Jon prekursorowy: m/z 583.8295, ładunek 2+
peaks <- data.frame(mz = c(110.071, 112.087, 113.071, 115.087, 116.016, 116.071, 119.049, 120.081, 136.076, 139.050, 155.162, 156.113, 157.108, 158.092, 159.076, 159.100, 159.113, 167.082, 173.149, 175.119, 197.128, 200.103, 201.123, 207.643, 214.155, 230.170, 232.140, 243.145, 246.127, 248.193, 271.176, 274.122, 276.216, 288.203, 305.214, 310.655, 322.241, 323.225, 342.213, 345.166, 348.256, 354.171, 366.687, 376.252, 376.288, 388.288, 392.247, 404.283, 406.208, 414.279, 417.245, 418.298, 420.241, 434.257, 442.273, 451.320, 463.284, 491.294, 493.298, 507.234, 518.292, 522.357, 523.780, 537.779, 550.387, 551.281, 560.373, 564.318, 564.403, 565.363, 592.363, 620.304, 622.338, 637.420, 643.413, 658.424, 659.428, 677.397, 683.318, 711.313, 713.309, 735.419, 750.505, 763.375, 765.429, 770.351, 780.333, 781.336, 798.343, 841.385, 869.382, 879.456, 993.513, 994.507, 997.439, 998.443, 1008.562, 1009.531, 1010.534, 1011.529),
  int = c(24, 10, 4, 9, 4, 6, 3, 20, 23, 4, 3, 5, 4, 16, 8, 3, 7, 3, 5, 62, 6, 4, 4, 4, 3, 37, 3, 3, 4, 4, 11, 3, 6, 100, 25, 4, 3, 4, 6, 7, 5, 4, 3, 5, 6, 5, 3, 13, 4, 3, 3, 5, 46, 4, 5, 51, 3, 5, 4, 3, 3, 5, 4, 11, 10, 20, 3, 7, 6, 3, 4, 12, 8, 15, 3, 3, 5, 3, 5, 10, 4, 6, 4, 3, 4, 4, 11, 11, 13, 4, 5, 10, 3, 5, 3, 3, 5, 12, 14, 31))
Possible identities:
#1 (tmtpro)-VC(cam)LSDLR: 55%
#2 (tmtpro)-VC(cam)ISDLR: 30%
These differ only by I and L, which have the same mass.
Measured neutral mass: 1165.644 Da
Assignments (first sequence): {"immonium R-NH3": 112.087, "y1-H2O": 157.108, "y1-NH3": 158.092, "y1": 175.119, "y2-NH3": 271.176, "y2": 288.203, "cleaved tag": 305.214, "a1": 376.288, "b1": 404.283, "b2": 564.318, "b3": 677.397, "y6": 763.375, "b5": 879.456}
Likely co-fragmented peptide: (tmtpro)-DMC(cam)SAQLSVK(tmtpro) (3+, m/z 582.98): y1 451.320, y2 550.387, b2 551.281, y3 637.420, b3 711.313, y4 750.505, b4 798.343, b5 869.382, b6 997.439

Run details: The origin of the sample is Homo sapiens. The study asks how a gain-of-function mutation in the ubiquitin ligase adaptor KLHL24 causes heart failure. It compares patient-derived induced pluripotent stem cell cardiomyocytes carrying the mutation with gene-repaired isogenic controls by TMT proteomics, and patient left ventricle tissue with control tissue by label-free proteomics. Proteins were cut into peptides with trypsin. Precursors were fragmented using HCD; instrument: Orbitrap Exploris 480.